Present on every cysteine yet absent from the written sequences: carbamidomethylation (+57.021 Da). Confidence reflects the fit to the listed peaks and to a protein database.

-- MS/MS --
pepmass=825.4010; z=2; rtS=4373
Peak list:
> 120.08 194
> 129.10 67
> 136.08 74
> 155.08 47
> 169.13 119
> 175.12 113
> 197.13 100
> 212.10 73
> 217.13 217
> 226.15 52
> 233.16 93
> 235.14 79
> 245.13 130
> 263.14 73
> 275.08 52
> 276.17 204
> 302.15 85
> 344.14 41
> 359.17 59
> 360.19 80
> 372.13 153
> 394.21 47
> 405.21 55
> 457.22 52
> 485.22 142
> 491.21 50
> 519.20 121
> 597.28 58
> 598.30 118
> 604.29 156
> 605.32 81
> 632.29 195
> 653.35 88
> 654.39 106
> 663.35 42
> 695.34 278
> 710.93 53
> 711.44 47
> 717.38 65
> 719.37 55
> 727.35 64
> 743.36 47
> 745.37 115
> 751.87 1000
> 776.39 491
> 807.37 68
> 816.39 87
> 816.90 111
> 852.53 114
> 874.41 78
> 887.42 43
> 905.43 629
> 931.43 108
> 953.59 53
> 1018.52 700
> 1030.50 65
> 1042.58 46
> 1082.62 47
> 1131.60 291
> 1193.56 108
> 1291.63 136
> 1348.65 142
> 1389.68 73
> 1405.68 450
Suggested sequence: FPGGCIIEGNSLETR
How sure: near certain
Other contenders: nothing close
Modified residues: only the fixed ones
Theoretical neutral mass: 1648.7879 Da
Backbone bonds with an ion: 13 of 14
Measured neutral mass: 1648.787 Da
Order not shown by the fragments: S11-L12
Assignments: 120.08 Imm-F, 155.08 int PG, 175.12 y1, 212.10 int PGG, 217.13 a2, 245.13 b2, 275.08 int GGC, 276.17 y2, 302.15 b3, 359.17 b4, 372.13 int PGGC, 405.21 y3, 485.22 int PGGCI, 491.21 a5, 519.20 b5, 598.30 int PGGCII, 604.29 a6, 605.32 y5, 632.29 b6, 717.38 a7, 719.37 y6, 743.36 y14-NH3²⁺, 745.37 b7, 751.87 y14²⁺, 776.39 y7, 816.39 parent-H2O²⁺, 816.90 parent-NH3²⁺, 874.41 b8, 887.42 y8-H2O, 905.43 y8, 931.43 b9, 1018.52 y9, 1131.60 y10, 1291.63 y11, 1348.65 y12, 1405.68 y13

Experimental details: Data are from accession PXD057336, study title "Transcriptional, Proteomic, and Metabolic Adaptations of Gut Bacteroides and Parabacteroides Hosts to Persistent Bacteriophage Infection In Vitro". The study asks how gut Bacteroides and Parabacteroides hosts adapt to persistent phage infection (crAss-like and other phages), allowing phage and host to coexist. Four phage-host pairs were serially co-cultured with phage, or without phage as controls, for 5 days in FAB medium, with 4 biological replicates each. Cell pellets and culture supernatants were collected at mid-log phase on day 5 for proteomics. Proteolysis was carried out with trypsin. Setup: Orbitrap Exploris 480, HCD.